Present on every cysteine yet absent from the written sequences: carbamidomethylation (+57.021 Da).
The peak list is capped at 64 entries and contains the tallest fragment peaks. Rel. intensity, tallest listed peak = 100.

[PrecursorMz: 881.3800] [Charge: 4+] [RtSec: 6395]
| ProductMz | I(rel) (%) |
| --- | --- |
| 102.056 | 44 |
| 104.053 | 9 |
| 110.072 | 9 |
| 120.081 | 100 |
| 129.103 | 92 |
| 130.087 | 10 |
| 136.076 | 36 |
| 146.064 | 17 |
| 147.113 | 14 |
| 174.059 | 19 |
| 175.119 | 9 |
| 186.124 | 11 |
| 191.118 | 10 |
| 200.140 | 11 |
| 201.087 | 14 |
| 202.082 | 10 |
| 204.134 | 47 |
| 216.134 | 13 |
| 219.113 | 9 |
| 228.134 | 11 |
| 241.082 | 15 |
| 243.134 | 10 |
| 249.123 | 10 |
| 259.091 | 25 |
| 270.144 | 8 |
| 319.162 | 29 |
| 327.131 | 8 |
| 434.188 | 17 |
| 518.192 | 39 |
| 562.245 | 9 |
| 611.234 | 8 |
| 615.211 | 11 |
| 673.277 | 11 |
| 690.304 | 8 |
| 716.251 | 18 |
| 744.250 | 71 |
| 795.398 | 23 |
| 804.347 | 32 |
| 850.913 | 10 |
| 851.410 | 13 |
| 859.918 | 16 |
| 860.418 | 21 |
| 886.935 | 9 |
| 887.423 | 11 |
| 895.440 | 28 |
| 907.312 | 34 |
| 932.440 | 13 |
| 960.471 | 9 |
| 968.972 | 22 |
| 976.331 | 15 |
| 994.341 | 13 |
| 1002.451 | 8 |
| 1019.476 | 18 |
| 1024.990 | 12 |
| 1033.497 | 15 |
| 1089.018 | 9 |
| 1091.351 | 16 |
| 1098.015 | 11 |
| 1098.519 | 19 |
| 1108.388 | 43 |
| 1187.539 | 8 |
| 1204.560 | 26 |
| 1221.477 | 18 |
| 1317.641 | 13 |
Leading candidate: TMEDMNEYSNIEEFAEGSKINASKNQQDDGK, probability 0.90
Modifications: none | Theoretical neutral mass: 3521.5199 Da | Mass error: -8.2 ppm | Intensity explained: 68% | Species: Homo sapiens | Precursor neutral mass: 3521.491 Da
What each peak is:
102.06 E immonium
104.05 M immonium
120.08 F immonium
129.10 y1-H2O
130.09 y1-NH3
136.08 Y immonium
147.11 y1
186.12 y2-H2O
191.12 int(FA-CO)
200.14 int(NI-CO)
201.09 int(AE)
202.08 int(SN)
204.13 y2
216.13 int(SK)
219.11 int(FA)
228.13 int(NI)
241.08 int(EE-H2O)
243.13 int(IE)
259.09 int(EE)
319.16 y3
434.19 y4
562.25 y5
673.28 y6-NH3
690.30 y6
795.40 y15²⁺
804.35 y7
850.91 y16-H2O²⁺
851.41 y16-NH3²⁺
859.92 y16²⁺
860.42 y16²⁺ isotope
895.44 y17²⁺
932.44 y8
968.97 y18²⁺
1002.45 y9-NH3
1019.48 y9
1033.50 y19²⁺
1089.02 y20-H2O²⁺
1098.02 y20²⁺
1098.52 y20²⁺ isotope
1187.54 y11-NH3
1204.56 y11
1317.64 y12

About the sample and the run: The sample was obtained from Homo sapiens. Experimental condition: material: peripheral blood mononuclear cells; treatment: inflammatory stimulation; extract: nuclear proteins; method: Q Exactive LC-MS/MS. MS2 fragmentation method: HCD.